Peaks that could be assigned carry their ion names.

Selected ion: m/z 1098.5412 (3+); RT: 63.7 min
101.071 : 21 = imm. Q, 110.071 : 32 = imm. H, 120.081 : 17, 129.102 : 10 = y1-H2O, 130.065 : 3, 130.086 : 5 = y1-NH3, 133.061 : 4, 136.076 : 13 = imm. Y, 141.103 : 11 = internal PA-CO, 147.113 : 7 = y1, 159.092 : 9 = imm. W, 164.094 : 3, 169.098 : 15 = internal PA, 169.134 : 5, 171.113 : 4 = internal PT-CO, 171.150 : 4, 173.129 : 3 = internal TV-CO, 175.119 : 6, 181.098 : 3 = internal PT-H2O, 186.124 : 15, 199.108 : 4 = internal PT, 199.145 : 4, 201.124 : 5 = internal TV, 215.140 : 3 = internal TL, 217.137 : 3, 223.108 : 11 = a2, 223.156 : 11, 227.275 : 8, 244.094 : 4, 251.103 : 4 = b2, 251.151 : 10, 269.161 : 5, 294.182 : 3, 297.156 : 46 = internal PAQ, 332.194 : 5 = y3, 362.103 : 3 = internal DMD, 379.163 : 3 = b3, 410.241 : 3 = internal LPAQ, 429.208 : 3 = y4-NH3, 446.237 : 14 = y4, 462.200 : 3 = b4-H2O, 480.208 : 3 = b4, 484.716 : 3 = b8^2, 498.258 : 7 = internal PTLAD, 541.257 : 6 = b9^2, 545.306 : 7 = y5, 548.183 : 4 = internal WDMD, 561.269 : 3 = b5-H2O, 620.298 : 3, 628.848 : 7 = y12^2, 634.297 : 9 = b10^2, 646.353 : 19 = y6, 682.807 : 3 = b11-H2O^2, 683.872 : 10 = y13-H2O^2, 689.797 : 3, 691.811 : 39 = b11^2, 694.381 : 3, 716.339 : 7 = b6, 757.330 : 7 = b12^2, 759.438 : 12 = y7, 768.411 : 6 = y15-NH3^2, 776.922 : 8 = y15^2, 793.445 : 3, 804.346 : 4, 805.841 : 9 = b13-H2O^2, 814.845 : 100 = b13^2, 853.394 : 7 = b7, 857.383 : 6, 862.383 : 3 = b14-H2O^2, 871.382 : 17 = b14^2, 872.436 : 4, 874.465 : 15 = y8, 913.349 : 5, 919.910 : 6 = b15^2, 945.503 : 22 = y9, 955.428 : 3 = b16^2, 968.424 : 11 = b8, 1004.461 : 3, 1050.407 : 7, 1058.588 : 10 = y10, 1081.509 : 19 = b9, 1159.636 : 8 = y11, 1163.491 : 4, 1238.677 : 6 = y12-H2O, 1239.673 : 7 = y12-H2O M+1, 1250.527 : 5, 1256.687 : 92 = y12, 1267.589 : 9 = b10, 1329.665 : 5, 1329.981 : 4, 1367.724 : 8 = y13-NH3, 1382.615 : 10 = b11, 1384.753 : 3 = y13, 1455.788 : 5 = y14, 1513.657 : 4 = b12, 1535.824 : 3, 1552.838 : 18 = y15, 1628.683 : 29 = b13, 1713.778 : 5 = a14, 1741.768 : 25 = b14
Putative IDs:
1. SYQTVHHDLWDMDLPAQPTLADITVNGQK 99%
Modified residues: none | Explained intensity: 84% | Backbone bonds with an ion: 25 of 28 | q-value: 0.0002 | Precursor neutral mass: 3292.602 Da | Termini: one end was not made by the enzyme

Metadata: The enzyme used for digestion was trypsin. The fragments were produced by HCD.